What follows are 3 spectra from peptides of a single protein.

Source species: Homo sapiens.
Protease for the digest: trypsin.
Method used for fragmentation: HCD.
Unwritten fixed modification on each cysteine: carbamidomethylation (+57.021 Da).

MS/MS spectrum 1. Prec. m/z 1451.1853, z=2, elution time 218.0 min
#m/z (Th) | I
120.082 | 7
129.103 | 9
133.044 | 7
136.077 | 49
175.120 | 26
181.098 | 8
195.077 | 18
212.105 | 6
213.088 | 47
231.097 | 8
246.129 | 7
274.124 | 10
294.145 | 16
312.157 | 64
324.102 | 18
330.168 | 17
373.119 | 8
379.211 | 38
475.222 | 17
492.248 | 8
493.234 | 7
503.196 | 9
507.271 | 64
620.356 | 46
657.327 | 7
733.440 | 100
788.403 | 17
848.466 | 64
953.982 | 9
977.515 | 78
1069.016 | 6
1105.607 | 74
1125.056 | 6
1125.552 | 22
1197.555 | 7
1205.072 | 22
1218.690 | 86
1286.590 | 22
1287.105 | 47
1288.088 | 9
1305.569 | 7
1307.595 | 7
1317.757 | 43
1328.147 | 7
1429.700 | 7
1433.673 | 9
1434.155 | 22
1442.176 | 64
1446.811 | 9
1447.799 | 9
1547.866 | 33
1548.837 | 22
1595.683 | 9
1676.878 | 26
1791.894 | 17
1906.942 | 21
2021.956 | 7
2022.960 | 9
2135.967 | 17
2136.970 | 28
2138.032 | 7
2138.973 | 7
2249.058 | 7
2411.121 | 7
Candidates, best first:
  ETVYCLNDDDETEVLKEDIIQGFR [99%]
What each peak is: [(120.082, "imm F"), (133.044, "imm C(cam)"), (136.077, "imm Y"), (175.120, "y(1)"), (213.088, "b(2)-H2O"), (231.097, "b(2)"), (246.129, "internal CL-CO"), (274.124, "internal CL"), (312.157, "b(3)-H2O"), (324.102, "internal YC"), (330.168, "b(3)"), (379.211, "y(3)"), (475.222, "b(4)-H2O"), (493.234, "b(4)"), (503.196, "internal CLND"), (507.271, "y(4)"), (620.356, "y(5)"), (733.440, "y(6)"), (848.466, "y(7)"), (953.982, "y(16)^2"), (977.515, "y(8)"), (1105.607, "y(9)"), (1125.056, "y(19)^2"), (1205.072, "y(20)^2"), (1218.690, "y(10)"), (1286.590, "y(21)^2"), (1317.757, "y(11)"), (1442.176, "precursor-H2O^2"), (1446.811, "y(12)"), (1547.866, "y(13)"), (1676.878, "y(14)"), (1791.894, "y(15)"), (1906.942, "y(16)"), (2021.956, "y(17)"), (2022.960, "y(17) iso1"), (2249.058, "y(19)")]

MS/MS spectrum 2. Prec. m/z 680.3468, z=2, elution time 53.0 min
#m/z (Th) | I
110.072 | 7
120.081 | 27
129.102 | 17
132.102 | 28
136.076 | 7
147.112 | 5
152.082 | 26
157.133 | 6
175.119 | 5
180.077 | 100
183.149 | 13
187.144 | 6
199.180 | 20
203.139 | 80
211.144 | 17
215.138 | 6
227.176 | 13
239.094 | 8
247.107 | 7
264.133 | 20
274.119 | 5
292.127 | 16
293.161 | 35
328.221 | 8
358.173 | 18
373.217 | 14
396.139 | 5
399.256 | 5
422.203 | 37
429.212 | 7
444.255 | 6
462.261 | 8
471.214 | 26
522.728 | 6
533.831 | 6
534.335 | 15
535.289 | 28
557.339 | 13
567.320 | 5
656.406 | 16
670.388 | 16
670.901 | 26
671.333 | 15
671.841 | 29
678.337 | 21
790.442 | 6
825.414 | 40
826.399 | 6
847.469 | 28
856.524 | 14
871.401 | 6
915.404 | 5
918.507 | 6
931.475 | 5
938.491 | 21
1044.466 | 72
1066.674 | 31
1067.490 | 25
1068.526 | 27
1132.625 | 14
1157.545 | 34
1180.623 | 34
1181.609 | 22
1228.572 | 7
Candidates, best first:
  (+42.01)-HIEIFTDLSSR [99%]
What each peak is: [(110.072, "imm H"), (120.081, "imm F"), (152.082, "a(1)"), (175.119, "y(1)"), (180.077, "b(1)"), (293.161, "b(2)"), (422.203, "b(3)"), (444.255, "y(4)-H2O"), (462.261, "y(4)"), (535.289, "b(4)"), (671.333, "precursor-H2O^2"), (671.841, "precursor-NH3^2"), (678.337, "y(6)"), (825.414, "y(7)"), (938.491, "y(8)"), (1180.623, "y(10)")]

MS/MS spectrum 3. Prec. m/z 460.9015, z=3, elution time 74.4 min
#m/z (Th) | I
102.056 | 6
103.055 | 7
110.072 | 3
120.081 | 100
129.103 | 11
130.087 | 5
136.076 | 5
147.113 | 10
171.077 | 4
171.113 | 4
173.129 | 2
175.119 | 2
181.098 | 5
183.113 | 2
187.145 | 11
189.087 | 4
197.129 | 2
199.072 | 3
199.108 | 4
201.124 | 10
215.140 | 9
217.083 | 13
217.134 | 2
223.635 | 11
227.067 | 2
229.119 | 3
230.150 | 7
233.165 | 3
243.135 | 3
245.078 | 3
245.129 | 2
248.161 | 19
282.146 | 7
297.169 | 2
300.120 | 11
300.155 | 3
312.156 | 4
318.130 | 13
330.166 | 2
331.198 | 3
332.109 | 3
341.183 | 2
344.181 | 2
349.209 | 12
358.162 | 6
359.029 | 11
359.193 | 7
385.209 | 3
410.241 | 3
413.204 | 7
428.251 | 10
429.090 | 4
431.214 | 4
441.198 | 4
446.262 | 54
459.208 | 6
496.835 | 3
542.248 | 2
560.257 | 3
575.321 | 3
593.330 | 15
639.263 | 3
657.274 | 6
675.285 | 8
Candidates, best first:
  TDTLEDLFPTTK [99%]
What each peak is: [(102.056, "imm E"), (120.081, "imm F"), (129.103, "y(1)-H2O"), (130.087, "y(1)-NH3"), (147.113, "y(1)"), (171.113, "internal PT-CO"), (181.098, "internal PT-H2O"), (187.145, "internal TL-CO"), (189.087, "a(2)"), (197.129, "internal TL-H2O"), (199.072, "b(2)-H2O"), (199.108, "internal PT"), (201.124, "internal DL-CO"), (215.140, "internal TL"), (217.083, "b(2)"), (217.134, "internal FP-CO"), (223.635, "y(4)^2"), (227.067, "internal ED-H2O"), (229.119, "internal DL"), (230.150, "y(2)-H2O"), (243.135, "internal LE"), (245.078, "internal ED"), (245.129, "internal FP"), (248.161, "y(2)"), (282.146, "internal PTT-H2O"), (297.169, "y(5)^2"), (300.120, "b(3)-H2O"), (300.155, "internal PTT"), (312.156, "internal DTL-H2O"), (318.130, "b(3)"), (330.166, "internal DTL"), (331.198, "y(3)-H2O"), (344.181, "internal TLE"), (349.209, "y(3)"), (358.162, "internal LED"), (413.204, "b(4)-H2O"), (428.251, "y(4)-H2O"), (431.214, "b(4)"), (446.262, "y(4)"), (459.208, "internal DTLE"), (542.248, "b(5)-H2O"), (560.257, "b(5)"), (575.321, "y(5)-H2O"), (593.330, "y(5)"), (657.274, "b(6)-H2O"), (675.285, "b(6)")]

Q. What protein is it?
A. X-ray repair cross-complementing protein 5 (XRCC5, P13010).

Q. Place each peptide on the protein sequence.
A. HIEIFTDLSSR (131-141), ETVYCLNDDDETEVLKEDIIQGFR (292-315), TDTLEDLFPTTK (470-481).

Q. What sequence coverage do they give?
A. A total of 47 of 732 residues (6%).